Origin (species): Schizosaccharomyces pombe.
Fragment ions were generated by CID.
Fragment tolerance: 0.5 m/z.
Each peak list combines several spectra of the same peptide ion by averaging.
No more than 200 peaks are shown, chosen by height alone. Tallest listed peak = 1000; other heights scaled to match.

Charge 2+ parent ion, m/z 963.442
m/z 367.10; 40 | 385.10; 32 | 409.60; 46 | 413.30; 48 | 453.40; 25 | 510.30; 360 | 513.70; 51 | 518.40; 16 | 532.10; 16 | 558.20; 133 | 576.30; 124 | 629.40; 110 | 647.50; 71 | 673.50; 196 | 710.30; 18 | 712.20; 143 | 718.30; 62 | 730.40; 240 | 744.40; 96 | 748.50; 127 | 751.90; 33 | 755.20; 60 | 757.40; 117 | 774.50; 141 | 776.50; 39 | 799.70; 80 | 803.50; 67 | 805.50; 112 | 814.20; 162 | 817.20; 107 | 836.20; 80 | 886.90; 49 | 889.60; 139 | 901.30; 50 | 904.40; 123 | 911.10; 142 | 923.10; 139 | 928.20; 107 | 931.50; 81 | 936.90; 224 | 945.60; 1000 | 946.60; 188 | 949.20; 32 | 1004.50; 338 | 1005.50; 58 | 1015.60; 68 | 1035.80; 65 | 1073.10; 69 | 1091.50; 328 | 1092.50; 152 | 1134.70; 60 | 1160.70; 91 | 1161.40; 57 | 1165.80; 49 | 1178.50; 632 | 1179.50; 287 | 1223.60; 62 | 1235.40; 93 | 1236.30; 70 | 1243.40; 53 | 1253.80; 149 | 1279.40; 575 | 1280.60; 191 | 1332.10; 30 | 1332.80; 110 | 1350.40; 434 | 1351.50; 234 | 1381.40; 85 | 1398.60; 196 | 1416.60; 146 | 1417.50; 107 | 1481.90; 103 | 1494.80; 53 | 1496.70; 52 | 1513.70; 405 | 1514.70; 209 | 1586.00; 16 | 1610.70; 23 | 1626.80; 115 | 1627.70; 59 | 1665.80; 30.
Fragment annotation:
510.30	y4
673.50	y5
774.50	y6
1004.50	y8
1091.50	y9
1178.50	y10
1279.40	y11
1513.70	y13
1626.80	y14
814.20	y14^2+
413.30	b4
576.30	b5
647.50	b6
748.50	b7
1416.60	b13
1496.70	y13-NH3
558.20	b5-H2O
629.40	b6-H2O
730.40	b7-H2O
904.40	b9-H2O
1398.60	b13-H2O
757.40	y6-NH3 or y13^2+
1005.50	y8 13C
1092.50	y9 13C
1179.50	y10 13C
1280.60	y11 13C
1417.50	b13 13C
1514.70	y13 13C
1627.70	y14 13C
Peptide: EGIIYATSSDDTYTFSR
Reliability: 99%
Calculated mass: 1924.8691 Da | Intensity explained: 52% | Bonds covered: 10 of 16 | From protein: Peroxide stress-activated histidine kinase mak3 (mak3, O74539) | Protein's organism: Schizosaccharomyces pombe | Order not fixed by the main ion series: E1-I3, T14-R17